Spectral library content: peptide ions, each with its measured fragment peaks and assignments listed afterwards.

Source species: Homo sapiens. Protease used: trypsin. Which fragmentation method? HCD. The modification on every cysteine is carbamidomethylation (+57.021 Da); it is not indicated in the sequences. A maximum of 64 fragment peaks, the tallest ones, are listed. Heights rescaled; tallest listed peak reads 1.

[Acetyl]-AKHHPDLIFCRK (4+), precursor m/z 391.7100
110.072 0.556 <imm(H)>
114.055 0.092 <b1>
120.081 0.350 <imm(F)>
129.103 0.441 <y1-H2O>
130.086 0.051 <y1-NH3>
136.076 0.080
149.024 1.000
167.034 0.190
171.149 0.261
175.119 0.051
185.092 0.064 <int. PD-CO>
199.144 0.049
199.180 0.040
200.140 0.152
201.124 0.085 <int. DL-CO>
213.087 0.210 <int. PD>
214.119 0.066
228.135 0.081
229.119 0.043 <int. DL>
231.124 0.237
244.640 0.162
258.099 0.050
258.638 0.039 <b4++>
275.125 0.135 <int. HH>
299.170 0.038
303.214 0.050 <y2>
305.660 0.076 <y4++>
326.171 0.140 <int. PDL>
334.187 0.037
335.149 0.083
350.192 0.341 <y8+++>
361.199 0.226 <b3-H2O>
364.677 0.113 <b6++>
373.712 0.083
379.209 0.071 <b3>
403.221 0.039 <int. KHH>
407.222 0.081
418.745 0.075 <y6++>
421.220 0.237 <b7++>
430.254 0.058
441.565 0.084 <y10+++>
461.284 0.047
463.246 0.283 <y3>
463.765 0.056
476.259 0.145 <y7++>
477.762 0.062 <b8++>
482.219 0.122
484.264 0.043 <y11+++>
487.275 0.125
498.257 0.049 <b4-H2O>
516.269 0.117 <b4>
524.785 0.203 <y8++>
528.612 0.046
536.810 0.057
576.312 0.096
593.286 0.047 <y4-NH3>
595.302 0.050
600.289 0.056
610.314 0.491 <y4>
675.379 0.096
723.398 0.130 <y5>
746.417 0.160
836.482 0.065 <y6>
951.506 0.061 <y7>
How sure: secure